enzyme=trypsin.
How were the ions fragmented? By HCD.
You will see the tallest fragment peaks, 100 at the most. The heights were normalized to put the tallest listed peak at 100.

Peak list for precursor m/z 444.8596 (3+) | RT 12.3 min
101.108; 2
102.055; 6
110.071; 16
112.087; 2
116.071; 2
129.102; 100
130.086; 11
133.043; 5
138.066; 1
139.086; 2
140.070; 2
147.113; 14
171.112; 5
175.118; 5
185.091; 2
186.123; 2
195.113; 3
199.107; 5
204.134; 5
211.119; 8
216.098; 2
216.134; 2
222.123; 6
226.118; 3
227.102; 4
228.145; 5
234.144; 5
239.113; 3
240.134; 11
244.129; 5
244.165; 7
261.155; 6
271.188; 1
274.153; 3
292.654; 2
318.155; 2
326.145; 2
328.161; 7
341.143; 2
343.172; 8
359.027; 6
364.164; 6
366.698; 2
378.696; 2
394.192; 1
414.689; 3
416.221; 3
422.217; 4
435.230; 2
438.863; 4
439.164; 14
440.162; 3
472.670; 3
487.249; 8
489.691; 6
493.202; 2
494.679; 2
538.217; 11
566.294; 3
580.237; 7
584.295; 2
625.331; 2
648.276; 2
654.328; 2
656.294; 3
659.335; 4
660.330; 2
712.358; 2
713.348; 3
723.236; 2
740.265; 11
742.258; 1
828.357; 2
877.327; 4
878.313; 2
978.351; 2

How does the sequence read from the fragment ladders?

The precursor ion at m/z 444.8596 carries charge 3+, so its neutral mass is 1331.557 Da.

y series | from C-terminus | start H2O + H+ (19.018):
y1 147.113: +128.095 = K
y2 204.134: +57.021 = G
y3 364.164: +160.030 = C(+57.02)
y4 493.202: +129.038 = E
y5 580.237: +87.035 = S
y6 740.265: +160.028 = C(+57.02)
y7 877.327: +137.062 = H
Remaining mass between the last y ion and MH+: 455.24 = an unassigned stretch

Putting the steps together: <455.24>HC(+57.02)SEC(+57.02)GK. This is not a full sequence.

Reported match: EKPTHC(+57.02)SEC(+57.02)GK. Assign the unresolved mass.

- EKPT: calculated 455.238, observed 455.24
Total: 1331.560 Da calculated, 1331.557 Da from the precursor.

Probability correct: 99%
Annotation: 129.102 -> y1-18 | 110.071 -> immonium H | 147.113 -> y1 | 439.164 -> y7^2 | 240.134 -> b2-18 | 130.086 -> y1-17 | 740.265 -> y6 | 538.217 -> y9^2 | 580.237 -> y5 | 364.164 -> y3 | 102.055 -> a1 | 489.691 -> y8^2 | 204.134 -> y2 | 133.043 -> immonium C(cam) | 877.327 -> y7 | 493.202 -> y4 | 101.108 -> immonium K | 186.123 -> y2-18 | 723.236 -> y6-17